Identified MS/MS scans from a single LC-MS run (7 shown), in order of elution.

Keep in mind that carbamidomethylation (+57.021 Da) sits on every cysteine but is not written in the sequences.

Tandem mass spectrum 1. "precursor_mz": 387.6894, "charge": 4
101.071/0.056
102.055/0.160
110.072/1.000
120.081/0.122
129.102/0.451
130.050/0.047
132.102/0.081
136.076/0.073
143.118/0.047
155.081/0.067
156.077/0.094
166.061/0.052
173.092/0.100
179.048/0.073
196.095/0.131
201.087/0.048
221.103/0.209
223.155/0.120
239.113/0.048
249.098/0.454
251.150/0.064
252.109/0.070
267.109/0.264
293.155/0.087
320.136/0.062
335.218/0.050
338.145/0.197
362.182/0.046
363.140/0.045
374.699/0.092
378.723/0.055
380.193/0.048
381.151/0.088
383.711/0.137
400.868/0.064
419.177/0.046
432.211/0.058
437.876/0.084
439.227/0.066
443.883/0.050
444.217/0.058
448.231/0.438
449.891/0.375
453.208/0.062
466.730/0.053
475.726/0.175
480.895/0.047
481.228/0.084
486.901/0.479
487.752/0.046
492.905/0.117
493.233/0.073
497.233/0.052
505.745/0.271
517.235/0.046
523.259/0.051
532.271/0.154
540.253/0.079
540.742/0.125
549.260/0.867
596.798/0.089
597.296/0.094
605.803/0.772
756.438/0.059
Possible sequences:
* AEHISDECKRRF (0.98)
Peak assignments:
101.071/0.056 (none)
102.055/0.160 (Imm-E)
110.072/1.000 (Imm-H)
120.081/0.122 (Imm-F)
129.102/0.451 (none)
130.050/0.047 (none)
132.102/0.081 (none)
136.076/0.073 (none)
143.118/0.047 (none)
155.081/0.067 (none)
156.077/0.094 (none)
166.061/0.052 (none)
173.092/0.100 (a2)
179.048/0.073 (none)
196.095/0.131 (none)
201.087/0.048 (b2)
221.103/0.209 (none)
223.155/0.120 (internal-HI-CO)
239.113/0.048 (internal-EH-CO)
249.098/0.454 (internal-EH-H2O)
251.150/0.064 (internal-HI)
252.109/0.070 (none)
267.109/0.264 (internal-EH)
293.155/0.087 (none)
320.136/0.062 (b3-H2O)
335.218/0.050 (none)
338.145/0.197 (b3)
362.182/0.046 (internal-EHI-H2O)
363.140/0.045 (none)
374.699/0.092 (none)
378.723/0.055 (none)
380.193/0.048 (internal-EHI)
381.151/0.088 (none)
383.711/0.137 (y5^2)
400.868/0.064 (none)
419.177/0.046 (none)
432.211/0.058 (none)
437.876/0.084 (none)
439.227/0.066 (y6-H2O^2)
443.883/0.050 (none)
444.217/0.058 (none)
448.231/0.438 (y6^2)
449.891/0.375 (y10^3)
453.208/0.062 (internal-HISD)
466.730/0.053 (none)
475.726/0.175 (none)
480.895/0.047 (none)
481.228/0.084 (none)
486.901/0.479 (none)
487.752/0.046 (none)
492.905/0.117 (y11^3)
493.233/0.073 (none)
497.233/0.052 (y7-NH3^2)
505.745/0.271 (y7^2)
517.235/0.046 (none)
523.259/0.051 (none)
532.271/0.154 (none)
540.253/0.079 (y8-H2O^2)
540.742/0.125 (y8-NH3^2)
549.260/0.867 (y8^2)
596.798/0.089 (y9-H2O^2)
597.296/0.094 (y9-NH3^2)
605.803/0.772 (y9^2)
756.438/0.059 (none)

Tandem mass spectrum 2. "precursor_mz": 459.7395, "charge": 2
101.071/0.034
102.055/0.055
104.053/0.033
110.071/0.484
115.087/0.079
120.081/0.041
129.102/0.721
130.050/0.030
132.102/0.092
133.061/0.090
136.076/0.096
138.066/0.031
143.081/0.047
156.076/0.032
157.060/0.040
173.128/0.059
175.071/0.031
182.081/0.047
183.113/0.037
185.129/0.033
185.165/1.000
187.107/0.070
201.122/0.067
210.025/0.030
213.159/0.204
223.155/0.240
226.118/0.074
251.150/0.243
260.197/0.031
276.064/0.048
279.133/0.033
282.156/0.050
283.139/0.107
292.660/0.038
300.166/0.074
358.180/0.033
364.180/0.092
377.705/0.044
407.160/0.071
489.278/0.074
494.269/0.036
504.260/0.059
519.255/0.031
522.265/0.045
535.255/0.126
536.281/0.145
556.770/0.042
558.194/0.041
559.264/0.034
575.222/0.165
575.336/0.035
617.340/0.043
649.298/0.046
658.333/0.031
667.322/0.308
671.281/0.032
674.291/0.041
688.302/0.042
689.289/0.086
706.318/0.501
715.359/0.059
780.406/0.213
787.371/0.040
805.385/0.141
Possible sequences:
* LVGNKCDL (0.98)
Peak assignments:
101.071/0.034 (none)
102.055/0.055 (none)
104.053/0.033 (none)
110.071/0.484 (none)
115.087/0.079 (none)
120.081/0.041 (none)
129.102/0.721 (none)
130.050/0.030 (none)
132.102/0.092 (y1)
133.061/0.090 (none)
136.076/0.096 (none)
138.066/0.031 (none)
143.081/0.047 (none)
156.076/0.032 (none)
157.060/0.040 (none)
173.128/0.059 (none)
175.071/0.031 (none)
182.081/0.047 (none)
183.113/0.037 (none)
185.129/0.033 (none)
185.165/1.000 (a2)
187.107/0.070 (none)
201.122/0.067 (none)
210.025/0.030 (none)
213.159/0.204 (b2)
223.155/0.240 (none)
226.118/0.074 (none)
251.150/0.243 (none)
260.197/0.031 (none)
276.064/0.048 (none)
279.133/0.033 (none)
282.156/0.050 (none)
283.139/0.107 (none)
292.660/0.038 (none)
300.166/0.074 (internal-GNK)
358.180/0.033 (none)
364.180/0.092 (none)
377.705/0.044 (none)
407.160/0.071 (y3)
489.278/0.074 (none)
494.269/0.036 (none)
504.260/0.059 (none)
519.255/0.031 (none)
522.265/0.045 (none)
535.255/0.126 (y4)
536.281/0.145 (none)
556.770/0.042 (none)
558.194/0.041 (none)
559.264/0.034 (none)
575.222/0.165 (none)
575.336/0.035 (none)
617.340/0.043 (none)
649.298/0.046 (y5)
658.333/0.031 (none)
667.322/0.308 (none)
671.281/0.032 (none)
674.291/0.041 (none)
688.302/0.042 (y6-H2O)
689.289/0.086 (y6-NH3)
706.318/0.501 (y6)
715.359/0.059 (none)
780.406/0.213 (none)
787.371/0.040 (b7)
805.385/0.141 (y7)

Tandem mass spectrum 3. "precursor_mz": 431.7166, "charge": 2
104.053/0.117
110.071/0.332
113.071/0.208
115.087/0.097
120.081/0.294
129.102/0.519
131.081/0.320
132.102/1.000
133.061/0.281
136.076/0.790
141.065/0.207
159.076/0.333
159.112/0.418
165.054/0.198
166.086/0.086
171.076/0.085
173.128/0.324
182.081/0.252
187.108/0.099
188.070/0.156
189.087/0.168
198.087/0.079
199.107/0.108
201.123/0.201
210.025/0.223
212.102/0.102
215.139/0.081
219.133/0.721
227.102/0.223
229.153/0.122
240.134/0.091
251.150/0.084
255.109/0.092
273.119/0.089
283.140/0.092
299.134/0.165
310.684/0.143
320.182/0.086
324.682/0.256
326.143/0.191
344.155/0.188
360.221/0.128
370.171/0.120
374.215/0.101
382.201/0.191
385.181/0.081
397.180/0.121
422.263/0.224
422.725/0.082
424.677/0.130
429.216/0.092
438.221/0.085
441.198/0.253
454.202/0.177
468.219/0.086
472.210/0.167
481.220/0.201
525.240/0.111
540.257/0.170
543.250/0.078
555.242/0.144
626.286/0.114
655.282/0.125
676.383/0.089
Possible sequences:
* ASGGAAGATSL (0.99)
Peak assignments:
104.053/0.117 (none)
110.071/0.332 (none)
113.071/0.208 (none)
115.087/0.097 (none)
120.081/0.294 (none)
129.102/0.519 (none)
131.081/0.320 (a2)
132.102/1.000 (y1)
133.061/0.281 (none)
136.076/0.790 (none)
141.065/0.207 (b2-H2O)
159.076/0.333 (b2)
159.112/0.418 (none)
165.054/0.198 (none)
166.086/0.086 (none)
171.076/0.085 (none)
173.128/0.324 (none)
182.081/0.252 (none)
187.108/0.099 (none)
188.070/0.156 (none)
189.087/0.168 (none)
198.087/0.079 (b3-H2O)
199.107/0.108 (none)
201.123/0.201 (y2-H2O)
210.025/0.223 (none)
212.102/0.102 (none)
215.139/0.081 (none)
219.133/0.721 (y2)
227.102/0.223 (none)
229.153/0.122 (none)
240.134/0.091 (none)
251.150/0.084 (none)
255.109/0.092 (b4-H2O)
273.119/0.089 (b4)
283.140/0.092 (none)
299.134/0.165 (none)
310.684/0.143 (none)
320.182/0.086 (y3)
324.682/0.256 (none)
326.143/0.191 (b5-H2O)
344.155/0.188 (b5)
360.221/0.128 (none)
370.171/0.120 (none)
374.215/0.101 (none)
382.201/0.191 (none)
385.181/0.081 (none)
397.180/0.121 (b6-H2O)
422.263/0.224 (none)
422.725/0.082 (none)
424.677/0.130 (none)
429.216/0.092 (none)
438.221/0.085 (none)
441.198/0.253 (none)
454.202/0.177 (b7-H2O)
468.219/0.086 (none)
472.210/0.167 (b7)
481.220/0.201 (none)
525.240/0.111 (b8-H2O)
540.257/0.170 (none)
543.250/0.078 (b8)
555.242/0.144 (none)
626.286/0.114 (b9-H2O)
655.282/0.125 (none)
676.383/0.089 (none)

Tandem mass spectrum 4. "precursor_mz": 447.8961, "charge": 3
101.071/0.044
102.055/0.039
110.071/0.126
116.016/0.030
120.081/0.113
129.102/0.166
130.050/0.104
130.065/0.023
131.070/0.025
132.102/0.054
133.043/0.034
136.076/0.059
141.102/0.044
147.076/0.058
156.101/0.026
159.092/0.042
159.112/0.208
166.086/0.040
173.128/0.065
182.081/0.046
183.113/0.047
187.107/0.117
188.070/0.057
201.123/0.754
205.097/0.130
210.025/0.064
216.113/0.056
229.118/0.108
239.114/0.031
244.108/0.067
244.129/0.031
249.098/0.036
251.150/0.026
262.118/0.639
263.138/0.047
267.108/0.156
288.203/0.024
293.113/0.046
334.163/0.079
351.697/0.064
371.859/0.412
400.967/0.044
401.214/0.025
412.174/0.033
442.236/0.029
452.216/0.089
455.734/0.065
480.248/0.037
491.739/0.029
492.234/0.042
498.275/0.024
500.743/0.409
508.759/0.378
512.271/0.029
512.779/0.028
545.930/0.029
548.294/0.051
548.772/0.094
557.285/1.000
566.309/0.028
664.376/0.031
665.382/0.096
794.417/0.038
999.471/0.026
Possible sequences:
* DLPGQEERERL (0.98)
Peak assignments:
101.071/0.044 (Imm-Q)
102.055/0.039 (Imm-E)
110.071/0.126 (none)
116.016/0.030 (none)
120.081/0.113 (none)
129.102/0.166 (none)
130.050/0.104 (none)
130.065/0.023 (none)
131.070/0.025 (none)
132.102/0.054 (y1)
133.043/0.034 (none)
136.076/0.059 (none)
141.102/0.044 (none)
147.076/0.058 (none)
156.101/0.026 (none)
159.092/0.042 (none)
159.112/0.208 (none)
166.086/0.040 (none)
173.128/0.065 (none)
182.081/0.046 (none)
183.113/0.047 (none)
187.107/0.117 (none)
188.070/0.057 (none)
201.123/0.754 (a2)
205.097/0.130 (none)
210.025/0.064 (none)
216.113/0.056 (none)
229.118/0.108 (b2)
239.114/0.031 (none)
244.108/0.067 (none)
244.129/0.031 (none)
249.098/0.036 (none)
251.150/0.026 (none)
262.118/0.639 (none)
263.138/0.047 (none)
267.108/0.156 (none)
288.203/0.024 (y2)
293.113/0.046 (none)
334.163/0.079 (none)
351.697/0.064 (y5^2)
371.859/0.412 (y9^3)
400.967/0.044 (none)
401.214/0.025 (none)
412.174/0.033 (none)
442.236/0.029 (none)
452.216/0.089 (none)
455.734/0.065 (none)
480.248/0.037 (y7^2)
491.739/0.029 (none)
492.234/0.042 (none)
498.275/0.024 (none)
500.743/0.409 (none)
508.759/0.378 (y8^2)
512.271/0.029 (none)
512.779/0.028 (none)
545.930/0.029 (none)
548.294/0.051 (none)
548.772/0.094 (y9-NH3^2)
557.285/1.000 (y9^2)
566.309/0.028 (none)
664.376/0.031 (none)
665.382/0.096 (none)
794.417/0.038 (none)
999.471/0.026 (none)

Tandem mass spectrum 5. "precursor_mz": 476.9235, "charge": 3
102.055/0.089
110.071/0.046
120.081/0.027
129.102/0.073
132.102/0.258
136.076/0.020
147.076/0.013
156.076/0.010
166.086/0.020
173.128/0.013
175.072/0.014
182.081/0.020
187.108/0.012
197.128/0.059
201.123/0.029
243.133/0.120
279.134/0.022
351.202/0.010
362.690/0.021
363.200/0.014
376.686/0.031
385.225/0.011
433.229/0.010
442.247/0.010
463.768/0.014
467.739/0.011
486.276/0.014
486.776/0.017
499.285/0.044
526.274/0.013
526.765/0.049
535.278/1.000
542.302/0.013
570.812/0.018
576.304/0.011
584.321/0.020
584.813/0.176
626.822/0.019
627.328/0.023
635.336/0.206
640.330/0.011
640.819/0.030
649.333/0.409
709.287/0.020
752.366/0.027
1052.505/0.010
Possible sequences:
* RAGSQLRNADVEL (0.90)
Peak assignments:
102.055/0.089 (Imm-E)
110.071/0.046 (none)
120.081/0.027 (none)
129.102/0.073 (none)
132.102/0.258 (y1)
136.076/0.020 (none)
147.076/0.013 (none)
156.076/0.010 (none)
166.086/0.020 (none)
173.128/0.013 (none)
175.072/0.014 (none)
182.081/0.020 (none)
187.108/0.012 (none)
197.128/0.059 (none)
201.123/0.029 (none)
243.133/0.120 (y2-H2O)
279.134/0.022 (none)
351.202/0.010 (none)
362.690/0.021 (none)
363.200/0.014 (none)
376.686/0.031 (none)
385.225/0.011 (b7^2)
433.229/0.010 (none)
442.247/0.010 (b8^2)
463.768/0.014 (none)
467.739/0.011 (none)
486.276/0.014 (none)
486.776/0.017 (none)
499.285/0.044 (none)
526.274/0.013 (b10-H2O^2)
526.765/0.049 (b10-NH3^2)
535.278/1.000 (b10^2)
542.302/0.013 (none)
570.812/0.018 (none)
576.304/0.011 (b11-NH3^2)
584.321/0.020 (none)
584.813/0.176 (b11^2)
626.822/0.019 (none)
627.328/0.023 (none)
635.336/0.206 (none)
640.330/0.011 (b12-H2O^2)
640.819/0.030 (b12-NH3^2)
649.333/0.409 (b12^2)
709.287/0.020 (none)
752.366/0.027 (none)
1052.505/0.010 (none)

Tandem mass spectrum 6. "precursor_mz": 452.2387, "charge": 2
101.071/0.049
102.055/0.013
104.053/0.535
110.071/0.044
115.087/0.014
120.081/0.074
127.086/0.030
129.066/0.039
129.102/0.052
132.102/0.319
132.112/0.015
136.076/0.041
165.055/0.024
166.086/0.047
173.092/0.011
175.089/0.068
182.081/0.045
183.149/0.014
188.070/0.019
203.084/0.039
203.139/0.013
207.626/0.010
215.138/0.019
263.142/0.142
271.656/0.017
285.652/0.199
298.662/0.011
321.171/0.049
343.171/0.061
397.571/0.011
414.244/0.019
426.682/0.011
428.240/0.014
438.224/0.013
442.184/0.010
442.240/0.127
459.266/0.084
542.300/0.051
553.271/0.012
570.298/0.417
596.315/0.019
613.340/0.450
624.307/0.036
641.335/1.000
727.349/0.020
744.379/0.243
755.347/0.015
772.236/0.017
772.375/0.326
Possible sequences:
* RGEVQAML (0.90)
Peak assignments:
101.071/0.049 (Imm-Q)
102.055/0.013 (Imm-E)
104.053/0.535 (Imm-M)
110.071/0.044 (none)
115.087/0.014 (none)
120.081/0.074 (none)
127.086/0.030 (none)
129.066/0.039 (none)
129.102/0.052 (none)
132.102/0.319 (y1)
132.112/0.015 (none)
136.076/0.041 (none)
165.055/0.024 (none)
166.086/0.047 (none)
173.092/0.011 (none)
175.089/0.068 (internal-AM-CO)
182.081/0.045 (none)
183.149/0.014 (none)
188.070/0.019 (none)
203.084/0.039 (internal-AM)
203.139/0.013 (none)
207.626/0.010 (none)
215.138/0.019 (none)
263.142/0.142 (y2)
271.656/0.017 (none)
285.652/0.199 (b5^2)
298.662/0.011 (none)
321.171/0.049 (b6^2)
343.171/0.061 (b3)
397.571/0.011 (none)
414.244/0.019 (a4)
426.682/0.011 (none)
428.240/0.014 (none)
438.224/0.013 (none)
442.184/0.010 (none)
442.240/0.127 (b4)
459.266/0.084 (none)
542.300/0.051 (a5)
553.271/0.012 (b5-NH3)
570.298/0.417 (b5)
596.315/0.019 (none)
613.340/0.450 (a6)
624.307/0.036 (b6-NH3)
641.335/1.000 (b6)
727.349/0.020 (none)
744.379/0.243 (a7)
755.347/0.015 (b7-NH3)
772.236/0.017 (none)
772.375/0.326 (b7)

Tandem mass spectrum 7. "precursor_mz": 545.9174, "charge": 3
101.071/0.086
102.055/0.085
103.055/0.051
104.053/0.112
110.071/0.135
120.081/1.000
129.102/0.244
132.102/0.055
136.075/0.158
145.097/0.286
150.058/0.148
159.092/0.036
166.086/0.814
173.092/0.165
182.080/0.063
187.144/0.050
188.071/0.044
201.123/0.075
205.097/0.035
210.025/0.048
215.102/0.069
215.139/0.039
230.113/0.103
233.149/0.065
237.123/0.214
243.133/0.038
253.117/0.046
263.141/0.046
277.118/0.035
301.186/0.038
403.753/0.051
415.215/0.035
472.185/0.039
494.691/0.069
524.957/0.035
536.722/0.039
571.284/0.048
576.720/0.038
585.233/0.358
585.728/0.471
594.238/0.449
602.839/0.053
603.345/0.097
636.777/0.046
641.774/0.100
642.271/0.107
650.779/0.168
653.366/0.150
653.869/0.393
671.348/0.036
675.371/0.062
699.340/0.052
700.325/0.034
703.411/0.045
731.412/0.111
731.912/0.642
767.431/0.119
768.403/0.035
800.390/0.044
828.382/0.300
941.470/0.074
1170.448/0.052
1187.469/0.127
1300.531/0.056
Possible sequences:
* QAHYRDEDGDLVAF (0.90)
Peak assignments:
101.071/0.086 (a1)
102.055/0.085 (Imm-E)
103.055/0.051 (none)
104.053/0.112 (none)
110.071/0.135 (Imm-H)
120.081/1.000 (Imm-F)
129.102/0.244 (none)
132.102/0.055 (none)
136.075/0.158 (Imm-Y)
145.097/0.286 (none)
150.058/0.148 (none)
159.092/0.036 (none)
166.086/0.814 (y1)
173.092/0.165 (none)
182.080/0.063 (none)
187.144/0.050 (none)
188.071/0.044 (none)
201.123/0.075 (none)
205.097/0.035 (none)
210.025/0.048 (none)
215.102/0.069 (none)
215.139/0.039 (none)
230.113/0.103 (none)
233.149/0.065 (none)
237.123/0.214 (y2)
243.133/0.038 (none)
253.117/0.046 (none)
263.141/0.046 (none)
277.118/0.035 (none)
301.186/0.038 (none)
403.753/0.051 (none)
415.215/0.035 (none)
472.185/0.039 (none)
494.691/0.069 (none)
524.957/0.035 (none)
536.722/0.039 (b9^2)
571.284/0.048 (none)
576.720/0.038 (none)
585.233/0.358 (b10-H2O^2)
585.728/0.471 (b10-NH3^2)
594.238/0.449 (b10^2)
602.839/0.053 (none)
603.345/0.097 (none)
636.777/0.046 (none)
641.774/0.100 (b11-H2O^2)
642.271/0.107 (b11-NH3^2)
650.779/0.168 (b11^2)
653.366/0.150 (none)
653.869/0.393 (none)
671.348/0.036 (none)
675.371/0.062 (none)
699.340/0.052 (none)
700.325/0.034 (none)
703.411/0.045 (none)
731.412/0.111 (none)
731.912/0.642 (none)
767.431/0.119 (none)
768.403/0.035 (none)
800.390/0.044 (none)
828.382/0.300 (none)
941.470/0.074 (none)
1170.448/0.052 (b10-NH3)
1187.469/0.127 (b10)
1300.531/0.056 (none)

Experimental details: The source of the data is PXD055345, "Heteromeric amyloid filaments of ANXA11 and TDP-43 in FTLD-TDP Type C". Organism of origin: Homo sapiens. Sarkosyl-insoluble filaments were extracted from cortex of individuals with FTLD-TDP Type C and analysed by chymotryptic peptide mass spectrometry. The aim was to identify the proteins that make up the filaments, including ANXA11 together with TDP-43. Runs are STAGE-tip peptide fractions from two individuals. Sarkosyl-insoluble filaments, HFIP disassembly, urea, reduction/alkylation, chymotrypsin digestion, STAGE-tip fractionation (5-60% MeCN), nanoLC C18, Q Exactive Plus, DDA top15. The sample: material: prefrontal cortex, sarkosyl-insoluble filament extract; clinical group: FTLD-TDP type C; extract: sarkosyl-insoluble, chymotrypsin digest; fraction: 1. The enzyme used for digestion was chymotrypsin. The instrument in this experiment was Q Exactive Plus; ions were fragmented by HCD.